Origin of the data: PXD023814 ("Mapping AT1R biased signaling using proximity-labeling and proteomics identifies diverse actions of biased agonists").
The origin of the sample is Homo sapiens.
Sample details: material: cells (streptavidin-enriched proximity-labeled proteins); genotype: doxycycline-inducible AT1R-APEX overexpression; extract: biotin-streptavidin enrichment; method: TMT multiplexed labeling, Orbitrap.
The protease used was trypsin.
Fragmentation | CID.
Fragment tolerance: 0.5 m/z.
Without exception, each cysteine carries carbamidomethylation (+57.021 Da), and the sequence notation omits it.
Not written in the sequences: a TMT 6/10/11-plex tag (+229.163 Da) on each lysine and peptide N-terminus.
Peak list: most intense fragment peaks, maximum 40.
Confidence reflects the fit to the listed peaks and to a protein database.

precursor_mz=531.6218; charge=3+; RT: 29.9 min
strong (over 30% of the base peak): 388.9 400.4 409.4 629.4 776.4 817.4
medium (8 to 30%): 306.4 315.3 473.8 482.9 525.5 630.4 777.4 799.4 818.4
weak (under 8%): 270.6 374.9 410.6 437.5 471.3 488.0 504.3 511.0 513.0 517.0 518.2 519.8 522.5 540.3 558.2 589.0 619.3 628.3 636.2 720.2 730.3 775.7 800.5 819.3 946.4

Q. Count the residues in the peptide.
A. The peptide has 13 residues.

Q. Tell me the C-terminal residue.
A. Arginine [R].

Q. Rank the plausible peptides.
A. AAVSAFPTDSLER
Probability correct: 99%

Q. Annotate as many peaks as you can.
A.
y4 504.3
y5 619.3
y6 720.2
y7 817.4
y7++ 409.4
y8++ 482.9
b3 471.3
b4 558.2
b5 629.4
b5++ 315.3
b6 776.4
b6++ 388.9
b7++ 437.5
b8++ 488.0
y7-H2O 799.4
y7-H2O++ 400.4
y8-H2O++ 473.8
b4-H2O 540.3
precursor-H2O+++ 525.5
b5 iso1 630.4
b6 iso1 777.4
y7-H2O iso1 800.5
y7 iso1 818.4

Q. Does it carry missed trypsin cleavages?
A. Zero.

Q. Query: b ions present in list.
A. b3, b4, b5, b6, b7 and b8.